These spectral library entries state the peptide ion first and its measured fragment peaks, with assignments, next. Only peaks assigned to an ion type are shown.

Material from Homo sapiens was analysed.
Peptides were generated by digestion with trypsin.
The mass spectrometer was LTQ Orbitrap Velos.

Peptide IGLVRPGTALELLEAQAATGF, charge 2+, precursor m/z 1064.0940
155.081 120 internal-PG
159.075 84 internal-GT
166.085 105 y1
173.091 121 internal-TA
200.102 320 internal-AQ
243.134 128 internal-LE
271.139 168 internal-AQA
284.195 103 b3
324.156 120 y3
489.802 101 b10(2+)
539.362 381 b5
554.329 415 b11(2+)
610.872 411 b12(2+)
865.523 139 b9
978.623 150 b10
1079.650 165 a11
1107.658 999 b11
1220.726 497 b12
1305.820 169 a13
1333.819 145 b13
1462.876 386 b14
1533.921 179 b15
P(correct): 0.99

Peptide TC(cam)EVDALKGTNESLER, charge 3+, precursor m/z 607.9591
158.092 21 y1-NH3
173.128 34 internal-SL-CO
175.119 198 y1
183.113 89 internal-SL-H2O
187.071 35 internal-DA
201.123 141 internal-SL
215.102 149 internal-VD
215.138 134 internal-LE-CO
234.090 97 a2
242.185 55 internal-LK
243.133 91 internal-LE
262.085 272 b2
286.140 122 internal-VDA
290.080 143 internal-C(cam)E
304.164 30 y2
326.134 164 internal-EVD-H2O
344.144 50 internal-EVD
391.129 33 b3
415.184 35 internal-EVDA
417.245 31 y3
504.276 222 y4
517.263 168 y9(2+)
633.319 50 y5
666.842 54 y12(2+)
716.367 50 y13(2+)
747.360 143 y6
848.411 163 y7
887.422 96 y8-H2O
888.408 38 y8-NH3
905.431 999 y8
1033.526 395 y9
1146.610 48 y10
P(correct): 0.99